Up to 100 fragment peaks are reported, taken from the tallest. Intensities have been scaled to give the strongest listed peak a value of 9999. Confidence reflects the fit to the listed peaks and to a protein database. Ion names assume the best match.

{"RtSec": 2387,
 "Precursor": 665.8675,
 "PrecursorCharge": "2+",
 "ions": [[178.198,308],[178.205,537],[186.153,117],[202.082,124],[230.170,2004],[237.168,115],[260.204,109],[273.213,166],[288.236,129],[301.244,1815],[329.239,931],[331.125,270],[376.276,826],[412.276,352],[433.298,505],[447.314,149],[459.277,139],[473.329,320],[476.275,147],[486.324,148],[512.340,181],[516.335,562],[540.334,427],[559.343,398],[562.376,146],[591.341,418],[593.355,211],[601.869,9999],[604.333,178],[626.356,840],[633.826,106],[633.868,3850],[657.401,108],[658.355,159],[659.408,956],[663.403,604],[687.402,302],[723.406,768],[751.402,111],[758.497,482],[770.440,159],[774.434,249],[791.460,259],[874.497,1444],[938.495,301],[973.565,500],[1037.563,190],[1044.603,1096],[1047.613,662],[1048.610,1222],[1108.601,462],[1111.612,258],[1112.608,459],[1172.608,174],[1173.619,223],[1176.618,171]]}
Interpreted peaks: y1 +K(+229.16) = 376.276 | y2 +G = 433.298 | b1 +(+229.16)-V = 329.239 | b2 +M(+15.99) = 476.275 | b3 +Q = 604.333 | b4 +F = 751.402 | y3-CH4SO = 516.335 | y4-CH4SO = 663.403 | y5-CH4SO = 791.460 | y6-CH4SO = 938.495 | b2-CH4SO = 412.276 | b3-CH4SO = 540.334 | b4-CH4SO = 687.402 | a1 = 301.244 | a4 = 723.406 | precursor-CH4SO²⁺ = 633.868 | whole tag = 230.170
Peptide: (+229.16)-VM(+15.99)QFM(+15.99)GK(+229.16) (90%)
Modified residues: a TMT 6/10/11-plex tag on the N-terminus, oxidation on M2, oxidation on M5 and a TMT 6/10/11-plex tag on K7
Formula: C53[13C]8H101N11[15N]2O15S2
Calculated mass: 1329.7191 Da
Cleavages seen: 6 of 6
From protein: Sulfotransferase 1C2 (Sult1c2, Q9D939)
Organism: Mus musculus
Observed mass: 1329.720 Da

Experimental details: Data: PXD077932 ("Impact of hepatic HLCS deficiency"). Sampled organism(s): Mus musculus. Experimental condition: run type: fraction series; material: liver; genotype: Hlcs floxed; time: 24 h fasted; tmt mix: eGFP-injected control and iCre-injected Hlcs liver knockout; fraction: 8. Digestion of the proteins employed trypsin. MS instrument: Orbitrap Fusion Lumos | fragmentation: HCD.